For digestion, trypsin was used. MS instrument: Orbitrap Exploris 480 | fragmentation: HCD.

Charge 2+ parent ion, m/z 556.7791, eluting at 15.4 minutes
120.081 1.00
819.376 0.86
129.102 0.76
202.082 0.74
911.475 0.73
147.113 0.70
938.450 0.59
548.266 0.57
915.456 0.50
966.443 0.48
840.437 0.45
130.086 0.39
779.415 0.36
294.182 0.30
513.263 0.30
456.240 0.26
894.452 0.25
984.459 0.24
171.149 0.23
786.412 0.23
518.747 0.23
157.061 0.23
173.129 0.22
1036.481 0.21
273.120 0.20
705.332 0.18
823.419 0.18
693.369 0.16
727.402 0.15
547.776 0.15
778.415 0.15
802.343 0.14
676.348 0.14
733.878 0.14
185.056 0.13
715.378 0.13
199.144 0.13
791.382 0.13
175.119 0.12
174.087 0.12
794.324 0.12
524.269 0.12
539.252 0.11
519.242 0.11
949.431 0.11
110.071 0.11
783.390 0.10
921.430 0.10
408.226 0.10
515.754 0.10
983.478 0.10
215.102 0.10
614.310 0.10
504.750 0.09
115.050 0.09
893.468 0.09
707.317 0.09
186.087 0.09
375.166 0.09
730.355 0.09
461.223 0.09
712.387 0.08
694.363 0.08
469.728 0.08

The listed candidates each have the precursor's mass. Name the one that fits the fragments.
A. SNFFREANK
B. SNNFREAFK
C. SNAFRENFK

C. Count of matched b and y ions: 6 for A, 8 for B and 13 for C.

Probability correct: 0.99
Assigned peaks: 147.113 y1; 294.182 y2; 408.226 y3; 693.369 y5; 840.437 y6; 911.475 y7; 456.240 y7^2+; 513.263 y8^2+; 202.082 b2; 273.120 b3; 705.332 b6; 819.376 b7; 966.443 b8; 129.102 y1-18; 130.086 y1-17; 676.348 y5-17; 893.468 y7-18; 894.452 y7-17; 504.750 y8-17^2+; 185.056 b2-17; 802.343 b7-17; 174.087 a2; 791.382 a7; 938.450 a8; 547.776 prec-18^2+; 548.266 prec-17^2+; 186.087 NA internal; 120.081 imm. F